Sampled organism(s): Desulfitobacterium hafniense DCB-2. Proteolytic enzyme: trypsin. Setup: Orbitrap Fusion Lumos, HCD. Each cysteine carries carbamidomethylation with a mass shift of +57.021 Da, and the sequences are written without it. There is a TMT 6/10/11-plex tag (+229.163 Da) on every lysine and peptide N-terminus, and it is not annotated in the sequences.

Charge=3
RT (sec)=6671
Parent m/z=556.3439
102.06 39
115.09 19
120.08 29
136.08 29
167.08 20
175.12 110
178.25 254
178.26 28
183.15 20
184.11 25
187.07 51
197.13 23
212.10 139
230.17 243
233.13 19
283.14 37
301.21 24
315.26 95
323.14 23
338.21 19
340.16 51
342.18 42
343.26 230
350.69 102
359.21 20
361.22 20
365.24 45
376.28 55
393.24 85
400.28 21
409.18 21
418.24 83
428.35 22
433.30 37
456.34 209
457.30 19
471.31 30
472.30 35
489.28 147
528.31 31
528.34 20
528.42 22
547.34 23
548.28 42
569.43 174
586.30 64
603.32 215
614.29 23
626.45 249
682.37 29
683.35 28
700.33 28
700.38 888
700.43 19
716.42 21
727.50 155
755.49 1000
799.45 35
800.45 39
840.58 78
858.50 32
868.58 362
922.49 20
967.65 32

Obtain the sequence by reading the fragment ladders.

In neutral form, the 3+ precursor at m/z 556.3439 has a mass of 1666.010 Da.

y ladder as read from the C-terminus, with water plus a proton (19.018) as the base:
y1 175.12: +156.10 = R
y3 361.22: +186.10 = a gap, perhaps S + V
y4 418.24: +57.02 = G
y5 489.28: +71.04 = A
y6 603.32: +114.04 = N
y7 700.38: +97.06 = P
y8 799.45: +99.07 = V
From the last y ion up to MH+: 867.57 = a gap, left open

b ladder, read from the N-terminal end, beginning with a proton (1.007):
b1 343.26: +342.25 = L/I with the terminal +229.16
b2 456.34: +113.08 = L/I
b3 569.43: +113.09 = L/I
b4 626.45: +57.02 = G
b5 755.49: +129.04 = E
b6 868.58: +113.09 = L/I
b7 967.65: +99.07 = V

Partial sequence: LLLGELVPNAG[gap 186.10]R. L = Leu or Ile.

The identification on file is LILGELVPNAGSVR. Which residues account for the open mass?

The gap of 186.10 is SV, calculated 186.100.
Whole peptide: calculated 1665.998 Da, measured 1666.010.

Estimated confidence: firm
What each peak is: imm(E) (102.06), y1 (175.12), PN-28 internal (184.11), GE internal (187.07), VP internal (197.13), PN internal (212.10), cleaved tag (230.17), PNA internal (283.14), a1 (315.26), PNAG internal (340.16), y7-17(2+) (342.18), b1 (343.26), y7(2+) (350.69), y3 (361.22), y4 (418.24), a2 (428.35), b2 (456.34), y5 (489.28), b3 (569.43), y6-17 (586.30), y6 (603.32), b4 (626.45), y7-18 (682.37), y7-17 (683.35), y7 (700.38), a5 (727.50), b5 (755.49), y8 (799.45), a6 (840.58), b6 (868.58), b7 (967.65)